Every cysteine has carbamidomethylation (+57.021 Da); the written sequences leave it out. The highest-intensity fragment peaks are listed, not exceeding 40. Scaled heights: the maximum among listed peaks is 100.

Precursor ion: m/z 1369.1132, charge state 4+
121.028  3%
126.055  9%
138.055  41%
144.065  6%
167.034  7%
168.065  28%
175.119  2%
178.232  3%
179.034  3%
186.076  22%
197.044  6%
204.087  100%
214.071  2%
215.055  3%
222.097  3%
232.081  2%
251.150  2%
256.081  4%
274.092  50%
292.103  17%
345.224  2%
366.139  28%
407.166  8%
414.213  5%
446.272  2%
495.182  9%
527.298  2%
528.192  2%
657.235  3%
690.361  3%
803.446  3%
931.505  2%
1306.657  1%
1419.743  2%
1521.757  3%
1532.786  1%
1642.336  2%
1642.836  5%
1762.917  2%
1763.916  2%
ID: no confident match

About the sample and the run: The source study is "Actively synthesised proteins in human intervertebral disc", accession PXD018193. The analysed material came from Homo sapiens. Sample details: material: annulus fibrosus; treatment: ex vivo explant culture with heavy arginine and lysine in hypoxia (1% oxygen); time: 7 days; medium: arginine- and lysine-free alpha-MEM with 10% dialysed FBS, Arg6 and Lys4. Digestion protease: trypsin. Instrument and fragmentation method: Orbitrap Fusion Lumos, HCD.